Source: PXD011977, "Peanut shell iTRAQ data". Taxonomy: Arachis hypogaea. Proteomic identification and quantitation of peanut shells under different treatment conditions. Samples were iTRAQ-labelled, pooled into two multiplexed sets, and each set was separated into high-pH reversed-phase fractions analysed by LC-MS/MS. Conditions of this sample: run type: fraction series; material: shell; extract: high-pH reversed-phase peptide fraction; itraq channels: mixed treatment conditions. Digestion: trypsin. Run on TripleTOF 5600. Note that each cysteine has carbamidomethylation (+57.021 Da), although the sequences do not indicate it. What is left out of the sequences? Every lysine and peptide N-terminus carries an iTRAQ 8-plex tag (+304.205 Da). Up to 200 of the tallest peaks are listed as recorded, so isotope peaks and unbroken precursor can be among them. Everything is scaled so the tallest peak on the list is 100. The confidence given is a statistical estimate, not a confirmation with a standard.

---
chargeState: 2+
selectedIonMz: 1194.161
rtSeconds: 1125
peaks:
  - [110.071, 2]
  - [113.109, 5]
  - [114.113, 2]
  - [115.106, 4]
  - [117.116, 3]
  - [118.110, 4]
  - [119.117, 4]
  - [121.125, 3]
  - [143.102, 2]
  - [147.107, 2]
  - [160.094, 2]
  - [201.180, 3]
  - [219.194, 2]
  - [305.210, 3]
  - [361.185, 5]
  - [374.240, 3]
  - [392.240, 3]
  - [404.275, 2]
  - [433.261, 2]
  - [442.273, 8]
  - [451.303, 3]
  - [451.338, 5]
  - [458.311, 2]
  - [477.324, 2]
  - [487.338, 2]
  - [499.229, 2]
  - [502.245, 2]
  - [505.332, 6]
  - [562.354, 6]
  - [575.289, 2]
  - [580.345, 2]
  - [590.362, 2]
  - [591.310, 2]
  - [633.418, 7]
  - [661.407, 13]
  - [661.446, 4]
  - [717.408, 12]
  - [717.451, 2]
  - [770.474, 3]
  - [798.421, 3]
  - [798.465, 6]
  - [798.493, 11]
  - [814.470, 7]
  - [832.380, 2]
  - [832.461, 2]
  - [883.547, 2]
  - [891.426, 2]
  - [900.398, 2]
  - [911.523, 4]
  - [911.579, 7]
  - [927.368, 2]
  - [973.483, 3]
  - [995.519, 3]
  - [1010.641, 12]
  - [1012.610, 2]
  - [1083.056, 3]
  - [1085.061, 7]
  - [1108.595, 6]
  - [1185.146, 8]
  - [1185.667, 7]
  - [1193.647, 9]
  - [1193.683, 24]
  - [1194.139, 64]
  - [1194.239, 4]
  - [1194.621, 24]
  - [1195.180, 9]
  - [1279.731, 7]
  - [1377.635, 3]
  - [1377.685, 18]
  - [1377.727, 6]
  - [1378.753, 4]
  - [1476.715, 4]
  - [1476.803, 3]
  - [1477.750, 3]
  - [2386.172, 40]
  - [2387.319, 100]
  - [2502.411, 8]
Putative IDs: {"SLGVHIVPGDLYDHEK": "near certain, 99%"}
Mods: only the fixed ones | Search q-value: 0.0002
Interpreted peaks: 717.408 y3+ +HEK; 832.461 y4+ +D; 995.519 y5+ +Y; 1108.595 y6+ +L; 1377.685 y9+ +PGD; 392.240 b1+ +S; 505.332 b2+ +L; 562.354 b3+ +G; 661.407 b4+ +V; 798.465 b5+ +H; 911.579 b6+ +I; 1010.641 b7+ +V; 1279.731 b10+ +PGD; 1185.146 precursor-H2O++; 1185.667 precursor-NH3++; 2387.319 precursor+; 110.071 H immonium; 305.210 whole tag; 113.109 tag reporter; 114.113 tag reporter; 115.106 tag reporter; 117.116 tag reporter; 118.110 tag reporter; 119.117 tag reporter